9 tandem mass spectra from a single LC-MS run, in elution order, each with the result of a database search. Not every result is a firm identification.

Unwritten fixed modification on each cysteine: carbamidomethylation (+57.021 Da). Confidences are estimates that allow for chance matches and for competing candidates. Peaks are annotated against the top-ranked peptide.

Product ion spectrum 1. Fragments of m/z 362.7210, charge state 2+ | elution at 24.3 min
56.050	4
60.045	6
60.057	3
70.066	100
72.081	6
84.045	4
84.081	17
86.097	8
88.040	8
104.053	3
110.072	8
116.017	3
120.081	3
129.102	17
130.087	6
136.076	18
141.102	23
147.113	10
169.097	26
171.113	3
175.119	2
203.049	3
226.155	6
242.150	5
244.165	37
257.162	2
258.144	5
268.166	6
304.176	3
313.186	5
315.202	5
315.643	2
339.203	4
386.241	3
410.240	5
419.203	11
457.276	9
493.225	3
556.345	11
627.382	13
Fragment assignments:
ion	m/z
y1 +K	147.113
y2 +P	244.165
y3 +A	315.202
y4 +A	386.241
y5 +A	457.276
y6 +V	556.345
y7 +A	627.382
b2 +PA	169.097
b3 +V	268.166
b4 +A	339.203
b5 +A	410.240
y1-H2O	129.102
y1-NH3	130.087
y2-H2O	226.155
a2	141.102
internal AV	171.113
internal AVA	242.150
internal AVAA	313.186
P immonium	70.066
V immonium	72.081
K-NH3 immonium	84.081
What it could be:
  PAVAAAPK | 0.90
Mass error: -0.7 ppm | Observed mass: 723.427 Da

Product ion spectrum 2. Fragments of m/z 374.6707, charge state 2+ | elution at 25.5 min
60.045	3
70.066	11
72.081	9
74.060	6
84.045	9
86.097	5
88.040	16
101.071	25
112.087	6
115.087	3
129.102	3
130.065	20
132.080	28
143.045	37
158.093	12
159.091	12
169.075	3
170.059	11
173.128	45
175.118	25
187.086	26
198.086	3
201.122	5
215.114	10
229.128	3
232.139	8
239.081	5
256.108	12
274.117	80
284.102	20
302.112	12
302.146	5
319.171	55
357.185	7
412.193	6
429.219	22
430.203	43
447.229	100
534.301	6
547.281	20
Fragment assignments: none
What it could be: unknown
Observed mass: 747.327 Da

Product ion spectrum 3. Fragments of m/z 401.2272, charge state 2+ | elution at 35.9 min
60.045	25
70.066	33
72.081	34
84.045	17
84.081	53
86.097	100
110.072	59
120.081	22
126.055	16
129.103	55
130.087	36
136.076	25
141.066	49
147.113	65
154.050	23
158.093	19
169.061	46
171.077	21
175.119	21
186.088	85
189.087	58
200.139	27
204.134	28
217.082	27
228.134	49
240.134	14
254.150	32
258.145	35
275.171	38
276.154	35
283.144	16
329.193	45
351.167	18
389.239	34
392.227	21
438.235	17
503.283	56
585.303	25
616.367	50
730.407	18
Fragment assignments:
ion	m/z
y1 +K	147.113
y2 +E	276.154
y3 +I	389.239
y4 +N	503.283
y5 +I	616.367
y6 +N	730.407
b2 +AN	186.088
y1-H2O	129.103
y1-NH3	130.087
y2-H2O	258.145
b2-NH3	169.061
a2	158.093
internal NI-CO	200.139
internal NI	228.134
E-H2O immonium	84.045
K-NH3 immonium	84.081
L/I immonium	86.097
What it could be:
  ANINIEK | 0.95
Mass error: +0.8 ppm | Observed mass: 800.440 Da

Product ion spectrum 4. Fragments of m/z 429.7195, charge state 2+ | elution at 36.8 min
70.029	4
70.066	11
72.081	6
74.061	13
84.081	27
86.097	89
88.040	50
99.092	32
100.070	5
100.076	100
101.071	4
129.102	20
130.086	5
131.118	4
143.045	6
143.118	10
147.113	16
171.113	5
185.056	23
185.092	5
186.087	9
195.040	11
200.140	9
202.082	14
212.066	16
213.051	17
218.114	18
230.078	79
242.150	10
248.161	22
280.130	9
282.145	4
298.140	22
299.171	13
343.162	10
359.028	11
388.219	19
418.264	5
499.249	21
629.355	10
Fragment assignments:
ion	m/z
y1 +K	147.113
y4 +PGS	388.219
b2 +ND	230.078
b3 +L	343.162
y1-H2O	129.102
y1-NH3	130.086
y5-NH3	499.249
b2-H2O	212.066
b2-NH3	213.051
a2	202.082
internal LQ	242.150
P immonium	70.066
K-NH3 immonium	84.081
L/I immonium	86.097
D immonium	88.040
Q immonium	101.071
What it could be:
  NDLQPGSK | 0.65
Observed mass: 857.424 Da

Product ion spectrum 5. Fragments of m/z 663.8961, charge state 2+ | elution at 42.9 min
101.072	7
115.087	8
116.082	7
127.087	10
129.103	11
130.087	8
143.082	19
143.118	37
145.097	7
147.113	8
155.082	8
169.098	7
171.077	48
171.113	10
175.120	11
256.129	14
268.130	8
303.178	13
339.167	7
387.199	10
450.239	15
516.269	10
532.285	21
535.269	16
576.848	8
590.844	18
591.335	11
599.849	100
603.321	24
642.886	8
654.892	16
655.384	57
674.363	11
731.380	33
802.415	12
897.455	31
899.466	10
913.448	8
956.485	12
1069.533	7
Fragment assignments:
ion	m/z
y1 +R	175.120
y2 +Q	303.178
y4 +QT	532.285
y5 +A	603.321
y6 +Q	731.380
y3-NH3	387.199
prec-H2O²⁺	654.892
prec-NH3²⁺	655.384
Q immonium	101.072
What it could be:
  LLLKQQAQTQR | 0.85
Mass error: -0.2 ppm | Observed mass: 1325.778 Da

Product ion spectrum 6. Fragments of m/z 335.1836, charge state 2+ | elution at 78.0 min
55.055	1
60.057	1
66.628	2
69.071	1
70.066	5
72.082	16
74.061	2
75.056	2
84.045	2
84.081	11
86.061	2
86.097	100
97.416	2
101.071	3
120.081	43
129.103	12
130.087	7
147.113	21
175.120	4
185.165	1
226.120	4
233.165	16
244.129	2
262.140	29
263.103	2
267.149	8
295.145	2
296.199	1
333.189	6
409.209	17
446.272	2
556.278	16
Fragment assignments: none
What it could be: no peptide assigned
Observed mass: 668.353 Da

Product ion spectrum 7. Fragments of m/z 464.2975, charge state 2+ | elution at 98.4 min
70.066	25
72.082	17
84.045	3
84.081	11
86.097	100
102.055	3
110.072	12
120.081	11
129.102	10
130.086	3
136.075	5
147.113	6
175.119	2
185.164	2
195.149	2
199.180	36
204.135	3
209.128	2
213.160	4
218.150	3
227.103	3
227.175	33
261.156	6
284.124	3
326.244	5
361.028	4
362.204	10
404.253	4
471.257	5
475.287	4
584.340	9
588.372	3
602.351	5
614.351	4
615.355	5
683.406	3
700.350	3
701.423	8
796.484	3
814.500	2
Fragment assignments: none
What it could be: no confident match
Observed mass: 926.580 Da

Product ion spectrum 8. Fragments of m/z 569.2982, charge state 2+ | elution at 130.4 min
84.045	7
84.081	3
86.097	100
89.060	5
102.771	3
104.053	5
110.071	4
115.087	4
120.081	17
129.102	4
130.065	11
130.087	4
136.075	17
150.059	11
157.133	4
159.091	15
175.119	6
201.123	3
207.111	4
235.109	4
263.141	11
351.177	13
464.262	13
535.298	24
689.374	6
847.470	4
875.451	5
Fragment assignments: none
What it could be: no confident match
Observed mass: 1136.582 Da

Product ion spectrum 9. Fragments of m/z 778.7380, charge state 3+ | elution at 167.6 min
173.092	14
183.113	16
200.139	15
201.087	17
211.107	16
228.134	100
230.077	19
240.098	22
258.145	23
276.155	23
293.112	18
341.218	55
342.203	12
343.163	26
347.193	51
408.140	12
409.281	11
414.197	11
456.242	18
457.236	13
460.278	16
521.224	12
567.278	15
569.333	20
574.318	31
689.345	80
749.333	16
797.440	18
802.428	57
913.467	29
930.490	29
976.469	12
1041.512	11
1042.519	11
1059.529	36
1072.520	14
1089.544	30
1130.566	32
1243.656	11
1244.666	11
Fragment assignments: none
What it could be: not identified
Observed mass: 2333.192 Da

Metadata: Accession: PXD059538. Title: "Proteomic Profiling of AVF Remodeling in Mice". Biological source: Mus musculus. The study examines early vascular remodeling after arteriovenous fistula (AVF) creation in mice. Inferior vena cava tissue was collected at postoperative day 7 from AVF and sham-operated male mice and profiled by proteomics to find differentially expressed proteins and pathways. Sample conditions: material: inferior vena cava tissue; time: postoperative day 7. Proteolysis: trypsin. MS used: Q Exactive HF.